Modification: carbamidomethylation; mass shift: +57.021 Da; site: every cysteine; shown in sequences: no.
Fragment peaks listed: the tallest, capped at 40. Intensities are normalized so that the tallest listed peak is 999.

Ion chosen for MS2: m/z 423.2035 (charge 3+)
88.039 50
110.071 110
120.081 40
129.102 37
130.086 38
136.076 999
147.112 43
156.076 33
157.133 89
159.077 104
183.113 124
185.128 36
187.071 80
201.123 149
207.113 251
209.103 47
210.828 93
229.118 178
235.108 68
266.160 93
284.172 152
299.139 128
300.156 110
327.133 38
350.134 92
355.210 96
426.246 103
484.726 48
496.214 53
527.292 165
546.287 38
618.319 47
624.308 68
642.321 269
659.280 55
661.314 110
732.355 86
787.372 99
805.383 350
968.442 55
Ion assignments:
147.112,y1 +K
284.172,y2 +H
355.210,y3 +A
426.246,y4 +A
527.292,y5 +T
642.321,y6 +D
805.383,y7 +Y
968.442,y8 +Y
484.726,y8^2
229.118,b2 +LD
300.156,b3 +A
129.102,y1-H2O
130.086,y1-NH3
266.160,y2-H2O
624.308,y6-H2O
787.372,y7-H2O
201.123,a2
159.077,internal DA-CO
187.071,internal DA
207.113,internal AY-CO
209.103,internal AH
235.108,internal AY
299.139,internal YY-CO
327.133,internal YY
350.134,internal DAY
88.039,imm. D
110.071,imm. H
136.076,imm. Y
Proposed sequence: LDAYYDTAAHK
Assignment confidence: 0.99
Mods: none
Monoisotopic mass: 1266.5881 Da
Precursor mass error: +0.5 ppm
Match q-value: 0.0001
From protein: Heat shock protein HSP21 (HSP21, A0A125YS40)
Measured neutral mass: 1266.589 Da

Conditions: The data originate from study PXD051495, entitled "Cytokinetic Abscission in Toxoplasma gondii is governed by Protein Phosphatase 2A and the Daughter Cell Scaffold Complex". Sample source (organism): Toxoplasma gondii. The peptides result from digestion with trypsin. The instrument used was Q Exactive HF.